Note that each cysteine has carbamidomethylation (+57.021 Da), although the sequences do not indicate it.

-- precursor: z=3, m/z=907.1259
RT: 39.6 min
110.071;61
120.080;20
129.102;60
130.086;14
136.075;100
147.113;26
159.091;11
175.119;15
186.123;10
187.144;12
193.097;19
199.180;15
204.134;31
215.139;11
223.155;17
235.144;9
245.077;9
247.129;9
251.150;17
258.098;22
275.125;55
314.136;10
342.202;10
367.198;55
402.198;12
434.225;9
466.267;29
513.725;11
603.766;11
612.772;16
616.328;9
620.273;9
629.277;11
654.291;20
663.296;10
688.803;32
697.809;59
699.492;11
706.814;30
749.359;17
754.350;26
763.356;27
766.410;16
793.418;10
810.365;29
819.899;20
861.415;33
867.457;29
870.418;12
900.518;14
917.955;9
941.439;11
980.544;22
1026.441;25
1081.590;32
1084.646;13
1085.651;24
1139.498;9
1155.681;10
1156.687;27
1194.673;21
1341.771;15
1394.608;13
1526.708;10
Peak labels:
m/z 110.071: immonium H
m/z 129.102: y_1-H2O+
m/z 130.086: y_1-NH3+
m/z 136.075: immonium Y
m/z 147.113: y_1+
m/z 186.123: y_2-H2O+
m/z 187.144: internal LT-CO
m/z 204.134: y_2+
m/z 215.139: internal LT
m/z 247.129: a_2+
m/z 275.125: b_2+
m/z 314.136: internal SEP
m/z 367.198: y_3+
m/z 402.198: internal TSNV
m/z 466.267: y_4+
m/z 513.725: b_8++
m/z 603.766: b_10-H2O++
m/z 612.772: b_10++
m/z 654.291: b_11-H2O++
m/z 663.296: b_11++
m/z 697.809: b_12-H2O++
m/z 706.814: b_12++
m/z 754.350: b_13-H2O++
m/z 763.356: b_13++
m/z 766.410: y_7+
m/z 810.365: b_6+
m/z 819.899: b_14++
m/z 861.415: b_15-H2O++
m/z 867.457: y_8+
m/z 870.418: b_15++
m/z 917.955: b_16-H2O++
m/z 980.544: y_9+
m/z 1026.441: b_8+
m/z 1081.590: y_10+
m/z 1194.673: y_11+
m/z 1394.608: b_12-H2O+
Proposed sequence: HHTYRN(deam)SEPTTSILTITSNVVYGK
Reliability: 95%
Modifications: deamidation on N6; Theoretical neutral mass: 2718.3613 Da; Mass error: -2.0 ppm; Explained intensity: 70%; Bonds covered: 15 of 23; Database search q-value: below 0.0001; Residues the ladder does not order: T3-N6, S7-E8, P9-T10, S18-V20

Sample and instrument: The sample is from Prevotella intermedia ATCC 25611 = DSM 20706. Recorded for this sample: strain: ATCC 25611; medium: brain-heart infusion and tryptic soy broth with hemin, vitamin K and cysteine; time: 24 h growth. Proteins were cut into peptides with trypsin. MS used: Orbitrap Fusion Lumos.